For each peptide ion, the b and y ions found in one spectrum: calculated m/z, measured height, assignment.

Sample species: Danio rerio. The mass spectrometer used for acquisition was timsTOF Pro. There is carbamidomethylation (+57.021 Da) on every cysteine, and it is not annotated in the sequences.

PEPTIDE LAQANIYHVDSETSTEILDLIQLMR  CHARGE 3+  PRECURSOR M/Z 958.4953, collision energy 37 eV
1164.092[100.0] (b(21)^2),
1051.008[95.3] (b(19)^2),
880.410[81.2] (b(16)^2),
660.386[75.3] (y(5)),
936.952[72.9] (b(17)^2),
716.397[55.3] (y(12)^2),
306.159[54.1] (y(2)),
498.267[51.8] (b(5)),
671.325[50.6] (b(12)^2),
993.494[49.4] (b(18)^2),
606.804[48.2] (b(11)^2),
672.881[43.5] (y(11)^2),
1010.542[42.4] (b(9)),
1107.550[42.4] (b(20)^2),
547.302[38.8] (y(4)),
1344.755[38.8] (y(11)),
1001.581[35.3] (y(8)),
611.351[32.9] (b(6)),
765.365[32.9] (b(14)^2),
1114.665[28.2] (y(9)),
384.224[27.1] (b(4)),
773.470[27.1] (y(6)),
1228.121[27.1] (b(22)^2),
210.125[25.9] (y(3)^2),
721.849[24.7] (b(13)^2),
888.497[12.9] (y(7)),
1243.708[12.9] (y(10)),
313.187[11.8] (b(3)),
419.243[10.6] (y(3)),
815.889[10.6] (b(15)^2),
1125.569[10.6] (b(10)),
1284.663[10.6] (b(23)^2)

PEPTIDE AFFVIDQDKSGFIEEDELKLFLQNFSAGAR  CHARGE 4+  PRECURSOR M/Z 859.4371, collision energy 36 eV
722.358[100.0] (y(7)),
366.181[71.3] (b(3)),
465.250[63.8] (b(4)),
983.997[50.5] (y(17)^2),
608.315[38.3] (y(6)),
797.441[36.7] (y(14)^2),
850.417[35.1] (y(8)),
1114.073[33.5] (y(19)^2),
461.247[30.9] (y(5)),
799.398[29.2] (b(14)^2),
231.127[28.2] (y(5)^2),
734.877[28.2] (b(13)^2),
1110.569[27.7] (y(10)),
1163.086[27.7] (b(20)^2),
219.113[26.1] (b(2)),
578.334[26.1] (b(5)),
532.774[25.0] (b(9)^2),
604.801[25.0] (b(11)^2),
576.290[23.9] (b(10)^2),
732.920[23.9] (y(13)^2),
854.954[23.9] (y(15)^2),
482.254[23.4] (y(9)^2),
919.476[22.9] (y(16)^2),
985.955[21.8] (b(17)^2),
303.178[21.3] (y(3)),
676.378[21.3] (y(12)^2),
1142.584[21.3] (y(20)^2),
821.419[20.2] (b(7)),
374.215[19.7] (y(4)),
678.335[18.6] (b(12)^2),
963.501[18.6] (y(9)),
1236.620[18.1] (b(21)^2),
425.712[16.5] (y(8)^2),
1040.539[14.9] (y(18)^2),
1042.497[12.8] (b(18)^2),
1186.100[12.8] (y(21)^2),
1250.148[12.2] (y(22)^2),
693.361[11.7] (b(6)),
936.446[10.1] (b(8)),
1223.653[9.6] (y(11)),
1371.690[5.9] (y(24)^2),
1106.544[4.8] (b(19)^2),
1208.595[4.8] (b(11)),
1351.748[4.8] (y(12)),
1355.663[4.8] (b(12))

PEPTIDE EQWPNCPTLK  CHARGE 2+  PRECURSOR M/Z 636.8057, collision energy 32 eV
458.297[100.0] (y(4)),
258.108[84.6] (b(2)),
260.197[68.0] (y(2)),
361.245[65.4] (y(3)),
829.424[42.3] (y(7)),
444.188[29.5] (b(3)),
732.371[16.7] (y(6)),
655.283[14.1] (b(5)),
618.328[11.5] (y(5)),
1015.503[11.5] (y(8))

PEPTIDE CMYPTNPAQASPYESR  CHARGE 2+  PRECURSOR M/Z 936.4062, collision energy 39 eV
455.142[100.0] (b(3)),
767.285[77.5] (b(6)),
651.310[59.2] (y(5)),
292.078[54.4] (b(2)),
937.437[52.4] (y(8)),
653.242[40.1] (b(5)),
738.342[37.4] (y(6)),
809.379[35.4] (y(7)),
1105.527[34.7] (y(10)),
1063.434[33.3] (b(9)),
554.257[32.6] (y(4)),
1134.471[25.2] (b(10)),
1221.503[24.5] (b(11)),
391.194[23.1] (y(3)),
262.151[20.4] (y(2)),
552.195[19.7] (b(4)),
1008.474[17.7] (y(9)),
1219.570[15.6] (y(11)),
864.338[13.6] (b(7)),
935.375[6.1] (b(8)),
1417.671[6.1] (y(13))

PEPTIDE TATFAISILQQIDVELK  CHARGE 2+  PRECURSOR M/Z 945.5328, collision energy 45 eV
1085.620[100.0] (y(9)),
492.245[97.5] (b(5)),
972.536[52.5] (y(8)),
389.239[46.2] (y(3)),
421.208[46.2] (b(4)),
488.308[45.0] (y(4)),
603.335[40.0] (y(5)),
1285.736[28.8] (y(11)),
274.140[12.5] (b(3))

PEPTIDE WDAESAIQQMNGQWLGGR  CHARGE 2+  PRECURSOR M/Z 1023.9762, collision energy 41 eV
588.325[100.0] (y(5)),
660.262[95.9] (b(6)),
773.346[73.2] (b(7)),
1146.547[64.9] (y(10)),
887.448[59.8] (y(8)),
1029.464[57.7] (b(9)),
373.151[54.6] (b(3)),
901.405[50.5] (b(8)),
1018.489[44.3] (y(9)),
289.162[42.3] (y(3)),
302.114[40.2] (b(2)),
502.193[39.2] (b(4)),
1160.504[33.0] (b(10)),
1387.690[33.0] (y(12)),
773.405[22.7] (y(7)),
1274.606[22.7] (y(11)),
589.225[21.7] (b(5)),
1545.759[21.7] (y(14)),
232.140[20.6] (y(2)),
402.246[11.3] (y(4)),
716.384[11.3] (y(6))

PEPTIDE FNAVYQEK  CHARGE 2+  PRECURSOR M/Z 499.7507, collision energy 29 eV
567.277[100.0] (y(4)),
666.346[84.0] (y(5)),
737.383[79.2] (y(6)),
333.156[61.3] (b(3)),
276.155[50.0] (y(2)),
851.426[40.6] (y(7)),
262.119[37.7] (b(2)),
432.224[28.3] (b(4)),
404.214[17.9] (y(3))

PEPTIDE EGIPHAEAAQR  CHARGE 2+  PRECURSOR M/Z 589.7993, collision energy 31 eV
645.331[100.0] (y(6)),
300.155[77.3] (b(3)),
782.390[65.1] (y(7)),
605.304[43.9] (b(6)),
445.252[36.4] (y(4)),
534.267[36.4] (b(5)),
734.347[36.4] (b(7)),
879.443[19.7] (y(8)),
876.421[16.7] (b(9)),
574.294[15.1] (y(5)),
397.208[13.6] (b(4))

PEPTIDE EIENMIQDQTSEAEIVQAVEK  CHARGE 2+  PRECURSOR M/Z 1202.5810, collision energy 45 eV
276.155[100.0] (y(2)),
973.430[91.6] (b(8)),
673.388[74.7] (y(6)),
1202.626[71.1] (y(11)),
574.320[69.9] (y(5)),
375.224[67.5] (y(3)),
617.260[61.4] (b(5)),
446.261[57.8] (y(4)),
915.515[49.4] (y(8)),
1202.536[44.6] (b(10)),
1115.594[42.2] (y(10)),
1101.488[37.4] (b(9)),
372.177[36.1] (b(3)),
730.344[36.1] (b(6)),
1303.674[33.7] (y(12)),
786.472[28.9] (y(7)),
1431.733[28.9] (y(13)),
986.552[26.5] (y(9)),
486.219[25.3] (b(4)),
858.403[24.1] (b(7)),
243.134[16.9] (b(2)),
1289.568[10.8] (b(11))

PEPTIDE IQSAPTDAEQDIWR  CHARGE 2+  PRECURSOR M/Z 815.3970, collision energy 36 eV
589.309[100.0] (y(4)),
329.182[68.6] (b(3)),
242.150[56.2] (b(2)),
361.198[44.9] (y(2)),
497.272[44.9] (b(5)),
400.219[42.7] (b(4)),
474.282[40.5] (y(3)),
784.384[38.2] (b(8)),
713.346[30.3] (b(7)),
717.368[28.1] (y(5)),
917.448[23.6] (y(7)),
598.320[15.7] (b(6)),
1230.575[15.7] (y(10)),
1388.644[10.1] (y(12))

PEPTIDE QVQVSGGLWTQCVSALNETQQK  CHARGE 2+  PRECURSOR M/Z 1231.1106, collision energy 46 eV
455.261[100.0] (b(4)),
1056.547[57.9] (b(10)),
275.171[55.4] (y(2)),
633.320[48.8] (y(5)),
1117.585[44.6] (y(10)),
228.134[40.5] (b(2)),
1692.801[39.7] (y(14)),
403.230[38.8] (y(3)),
1277.615[37.2] (y(11)),
747.363[34.7] (y(6)),
356.193[33.9] (b(3)),
542.293[33.1] (b(5)),
656.336[33.1] (b(7)),
1018.516[32.2] (y(9)),
504.278[29.8] (y(4)),
769.420[28.1] (b(8)),
599.315[19.8] (b(6)),
931.484[19.8] (y(8)),
1184.606[14.9] (b(11)),
1443.705[9.1] (b(13)),
955.500[8.3] (b(9)),
860.447[7.4] (y(7))

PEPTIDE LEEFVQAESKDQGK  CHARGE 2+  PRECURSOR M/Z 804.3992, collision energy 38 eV
519.245[100.0] (b(4)),
372.177[99.1] (b(3)),
990.485[58.6] (y(9)),
332.193[54.3] (y(3)),
243.134[46.6] (b(2)),
618.313[45.7] (b(5)),
662.347[45.7] (y(6)),
791.389[44.0] (y(7)),
862.427[41.4] (y(8)),
447.220[40.5] (y(4)),
1089.553[40.5] (y(10)),
817.409[29.3] (b(7)),
575.315[25.0] (y(5)),
1365.664[24.1] (y(12)),
746.372[9.5] (b(6)),
1276.606[8.6] (b(11)),
1033.484[7.8] (b(9))

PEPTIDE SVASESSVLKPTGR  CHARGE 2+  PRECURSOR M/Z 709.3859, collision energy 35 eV
430.241[100.0] (y(4)),
671.420[57.8] (y(6)),
558.336[57.2] (y(5)),
474.219[38.5] (b(5)),
333.188[36.1] (y(3)),
345.177[33.1] (b(4)),
944.552[32.5] (y(9)),
770.488[27.7] (y(7)),
857.520[25.9] (y(8)),
860.436[20.5] (b(9)),
258.145[19.9] (b(3)),
561.251[18.7] (b(6)),
648.284[17.5] (b(7)),
747.352[16.9] (b(8)),
988.531[13.9] (b(10)),
1160.627[12.0] (y(11)),
1186.631[6.0] (b(12)),
1073.595[5.4] (y(10)),
1231.664[5.4] (y(12))